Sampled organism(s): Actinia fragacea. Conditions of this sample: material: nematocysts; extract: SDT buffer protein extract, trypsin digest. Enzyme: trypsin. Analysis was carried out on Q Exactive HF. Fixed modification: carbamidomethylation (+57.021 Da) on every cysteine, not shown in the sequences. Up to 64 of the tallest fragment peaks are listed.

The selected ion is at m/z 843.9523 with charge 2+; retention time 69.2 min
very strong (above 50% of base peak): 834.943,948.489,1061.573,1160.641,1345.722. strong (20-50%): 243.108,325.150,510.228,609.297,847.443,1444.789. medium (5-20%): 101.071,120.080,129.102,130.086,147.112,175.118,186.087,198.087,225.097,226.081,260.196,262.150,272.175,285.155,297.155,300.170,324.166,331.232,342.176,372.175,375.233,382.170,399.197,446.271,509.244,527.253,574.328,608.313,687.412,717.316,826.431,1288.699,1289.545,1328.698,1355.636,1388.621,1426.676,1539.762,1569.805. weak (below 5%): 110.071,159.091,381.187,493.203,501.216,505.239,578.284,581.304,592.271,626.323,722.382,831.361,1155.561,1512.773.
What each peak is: 175.118 y1 +R, 262.150 y2 +S, 375.233 y3 +L, 446.271 y4 +A, 574.328 y5 +Q, 687.412 y6 +L, 847.443 y7 +C, 948.489 y8 +T, 1061.573 y9 +I, 1160.641 y10 +V, 1288.699 y11 +Q, 1345.722 y12 +G, 1444.789 y13 +V, 243.108 b2 +QN, 342.176 b3 +V, 399.197 b4 +G, 527.253 b5 +Q, 626.323 b6 +V, 1512.773 b14, 1328.698 y12-17, 225.097 b2-18, 226.081 b2-17, 324.166 b3-18, 325.150 b3-17, 381.187 b4-18, 382.170 b4-17, 509.244 b5-18, 510.228 b5-17, 608.313 b6-18, 609.297 b6-17, 722.382 b7-17, 101.071 a1, 834.943 precursor-18^2+, 186.087 int GQ, 285.155 int VGQ
Interpretation: QNVGQVITCLQALSR - 0.99
PTMs: only the fixed ones
Calculated mass: 1685.8883 Da
Bond coverage: 13 of 14
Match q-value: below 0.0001
Protein match: Myophilin-like isoform X1 (LOC116302598, A0A6P8IMJ4)